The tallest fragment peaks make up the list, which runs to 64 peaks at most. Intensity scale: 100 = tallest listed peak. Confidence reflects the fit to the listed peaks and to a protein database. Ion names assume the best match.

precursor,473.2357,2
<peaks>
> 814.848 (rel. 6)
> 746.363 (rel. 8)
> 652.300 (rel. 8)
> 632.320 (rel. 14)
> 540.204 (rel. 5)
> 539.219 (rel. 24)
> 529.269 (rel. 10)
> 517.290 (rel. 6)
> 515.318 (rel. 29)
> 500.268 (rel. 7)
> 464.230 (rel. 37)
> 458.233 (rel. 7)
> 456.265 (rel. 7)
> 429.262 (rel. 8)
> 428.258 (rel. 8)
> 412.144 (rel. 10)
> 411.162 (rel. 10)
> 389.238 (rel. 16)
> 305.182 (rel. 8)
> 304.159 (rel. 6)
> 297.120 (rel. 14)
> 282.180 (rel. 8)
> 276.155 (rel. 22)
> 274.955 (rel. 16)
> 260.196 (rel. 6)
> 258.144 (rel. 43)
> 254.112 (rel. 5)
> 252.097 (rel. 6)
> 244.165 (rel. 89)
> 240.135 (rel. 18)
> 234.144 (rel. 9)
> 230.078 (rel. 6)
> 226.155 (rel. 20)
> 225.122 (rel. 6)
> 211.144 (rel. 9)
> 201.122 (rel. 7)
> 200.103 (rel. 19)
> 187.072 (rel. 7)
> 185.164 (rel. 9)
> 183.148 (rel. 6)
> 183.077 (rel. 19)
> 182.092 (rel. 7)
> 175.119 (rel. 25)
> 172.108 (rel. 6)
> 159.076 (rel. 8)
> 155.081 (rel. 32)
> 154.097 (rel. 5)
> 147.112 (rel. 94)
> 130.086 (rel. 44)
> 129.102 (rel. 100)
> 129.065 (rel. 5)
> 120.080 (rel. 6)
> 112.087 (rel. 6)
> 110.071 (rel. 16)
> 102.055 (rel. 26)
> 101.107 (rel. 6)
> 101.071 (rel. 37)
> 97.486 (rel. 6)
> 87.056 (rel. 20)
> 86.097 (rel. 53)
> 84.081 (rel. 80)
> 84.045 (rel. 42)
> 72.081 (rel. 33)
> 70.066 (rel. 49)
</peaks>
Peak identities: 129.102 = y1-H2O, 147.112 = y1, 84.081 = Imm-K-NH3, 86.097 = Imm-L/I, 130.086 = y1-NH3, 258.144 = y2-H2O, 84.045 = Imm-E-H2O, 464.230 = precursor-H2O 2+, 101.071 = a1, 102.055 = Imm-E, 539.219 = b5-H2O, 276.155 = y2, 87.056 = Imm-N, 183.077 = b2-NH3, 200.103 = b2, 389.238 = y3, 632.320 = y5, 297.120 = b3-NH3, 411.162 = b4-H2O, 412.144 = b4-NH3, 746.363 = y6, 652.300 = b6-H2O, 500.268 = y4-NH3, 182.092 = b2-H2O, 101.107 = Imm-K, 517.290 = y4, 172.108 = a2, 540.204 = b5-NH3
Peptide call: QANDQLEK
Est. probability: 0.99
Modified residues: none; Formula: C38H64N12O16; Calculated mass: 944.4563 Da; Intensity explained: 61%; Backbone bonds with an ion: 6 of 7; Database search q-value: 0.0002; Measured neutral mass: 944.457 Da; Residues whose order the peaks leave open: Q1-A2

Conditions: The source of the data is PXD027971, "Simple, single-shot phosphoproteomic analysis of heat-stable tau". Organisms in this study: Macaca mulatta and Rattus norvegicus. The study develops an antibody-free, single-shot LC-MS/MS method to profile phosphorylation across the whole heat-stable tau protein, first in young versus aged rat frontal cortex and then in rhesus macaque prefrontal cortex. Macaques of different ages, young (<18 years) and aged (>18 years), including an aged animal with known low tau phosphorylation, were analysed. Each sample was run as total lysate and after TiO2 phosphopeptide enrichment, using either DTT or TCEP reduction. Conditions of this sample: material: dorsolateral prefrontal cortex; time: 15.5 years of age; age group: young; extract: heat-stable fraction, total lysate (unenriched). Proteolysis: trypsin. Mass spectrometer used: Q Exactive.